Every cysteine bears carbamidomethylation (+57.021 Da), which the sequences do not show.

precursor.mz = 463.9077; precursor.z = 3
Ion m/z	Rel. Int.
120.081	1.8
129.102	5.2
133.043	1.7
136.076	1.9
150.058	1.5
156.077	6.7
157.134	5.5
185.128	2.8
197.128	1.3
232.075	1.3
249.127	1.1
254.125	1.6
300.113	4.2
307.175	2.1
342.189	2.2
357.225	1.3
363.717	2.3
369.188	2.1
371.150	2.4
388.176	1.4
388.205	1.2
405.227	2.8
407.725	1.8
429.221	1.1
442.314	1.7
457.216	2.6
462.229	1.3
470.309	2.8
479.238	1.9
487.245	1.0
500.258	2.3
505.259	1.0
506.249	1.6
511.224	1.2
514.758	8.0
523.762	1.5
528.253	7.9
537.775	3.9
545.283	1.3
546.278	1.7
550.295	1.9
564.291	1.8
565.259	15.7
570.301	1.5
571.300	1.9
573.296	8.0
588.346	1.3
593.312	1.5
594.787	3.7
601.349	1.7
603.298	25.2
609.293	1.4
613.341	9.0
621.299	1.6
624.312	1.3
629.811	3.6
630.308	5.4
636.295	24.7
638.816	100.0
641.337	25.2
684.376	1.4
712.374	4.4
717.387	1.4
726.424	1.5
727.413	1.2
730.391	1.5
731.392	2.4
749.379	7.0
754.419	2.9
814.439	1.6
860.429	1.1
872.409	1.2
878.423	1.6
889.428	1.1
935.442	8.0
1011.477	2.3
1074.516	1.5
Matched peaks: 150.058 y1+, 249.127 y2+, 405.227 y3+, 565.259 y4+, 636.295 y5+, 749.379 y6+, 878.423 y7+, 935.442 y8+, 546.278 y9++, 603.298 y10++, 638.816 y11++, 185.128 b2+, 641.337 b6+, 754.419 b7+, 571.300 b10++, 388.205 y3-NH3+, 1074.516 y9-NH3+, 594.787 y10-NH3++, 629.811 y11-H2O++, 630.308 y11-NH3++, 624.312 b6-NH3+, 157.134 a2+, 613.341 a6+, 726.424 a7+, 232.075 internal-AC, 342.189 internal-ANR, 388.176 internal-ACR, 457.216 internal-NRGE, 487.245 internal-ACRV, 133.043 imm C(cam)
Match: IANRGEIACRVM
How sure: almost certain
Molecular formula: C56H100N20O17S2 | Theoretical neutral mass: 1388.7017 Da | Cleavages seen: 11 of 11 | From protein: Methylcrotonoyl-CoA carboxylase subunit alpha, mitochondrial (MCCC1, Q96RQ3) | Position in protein: 54-65 | Species: Homo sapiens | Observed mass: 1388.701 Da | Specificity: one end was not made by the enzyme | Residues whose order the peaks leave open: none

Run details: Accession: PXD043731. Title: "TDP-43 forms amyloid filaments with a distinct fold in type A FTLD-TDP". The sample is from Homo sapiens. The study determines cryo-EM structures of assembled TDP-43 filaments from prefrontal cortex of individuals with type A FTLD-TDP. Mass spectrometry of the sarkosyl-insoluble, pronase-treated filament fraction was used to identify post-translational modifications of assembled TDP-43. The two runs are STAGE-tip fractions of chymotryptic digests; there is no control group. For digestion, chymotrypsin was used. The instrument in this experiment was Orbitrap Eclipse; ions were fragmented by HCD.